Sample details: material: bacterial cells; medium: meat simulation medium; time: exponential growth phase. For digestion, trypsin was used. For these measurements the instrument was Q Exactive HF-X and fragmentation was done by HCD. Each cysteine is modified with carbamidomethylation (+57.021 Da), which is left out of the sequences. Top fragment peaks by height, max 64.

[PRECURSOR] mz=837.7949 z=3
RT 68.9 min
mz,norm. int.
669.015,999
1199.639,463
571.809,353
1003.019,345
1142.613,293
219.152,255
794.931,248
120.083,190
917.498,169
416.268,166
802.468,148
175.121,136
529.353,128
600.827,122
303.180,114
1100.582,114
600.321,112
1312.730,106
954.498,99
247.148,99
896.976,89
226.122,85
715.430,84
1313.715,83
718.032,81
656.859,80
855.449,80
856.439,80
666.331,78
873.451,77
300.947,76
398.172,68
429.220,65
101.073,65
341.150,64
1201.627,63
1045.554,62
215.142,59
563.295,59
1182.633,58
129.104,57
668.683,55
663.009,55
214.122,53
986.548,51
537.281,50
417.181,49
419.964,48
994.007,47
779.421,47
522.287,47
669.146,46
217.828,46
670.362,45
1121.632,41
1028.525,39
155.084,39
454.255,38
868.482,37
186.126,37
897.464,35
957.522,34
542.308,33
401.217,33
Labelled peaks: y1 +R (175.121); y2 +Q (303.180); y3 +L (416.268); y4 +L (529.353); y5 +W (715.430); y6 +S (802.468); y7 +D (917.498); y8 +Q (1045.554); y9 +P (1142.613); y9^2 (571.809); y10^2 +G (600.321); y11^2 +L (656.859); b8 (873.451); b9 +I (986.548); b11 +GG (1100.582); b12 +V (1199.639); b13 +L (1312.730); y8-NH3 (1028.525); y9-NH3^2 (563.295); b4-H2O (429.220); b5-H2O (542.308); b6-H2O (670.362); b8-H2O (855.449); b8-NH3 (856.439); b12-NH3 (1182.633); a2 (215.142); internal GP (155.084); internal GGV (214.122); internal PQ (226.122); internal PQD (341.150); internal GPQD (398.172); immonium Q (101.073); immonium F (120.083); y10^2+i (600.827)
ID: EIGFLQNAIGGVLGPQDSWLLQR
Confidence in the match: 0.99
Other possibilities: none
PTMs: none; Calculated monoisotopic mass: 2510.3282 Da; Mass error: +13.8 ppm; Intensity explained: 54%; Backbone bonds with an ion: 14 of 22; Observed mass: 2510.363 Da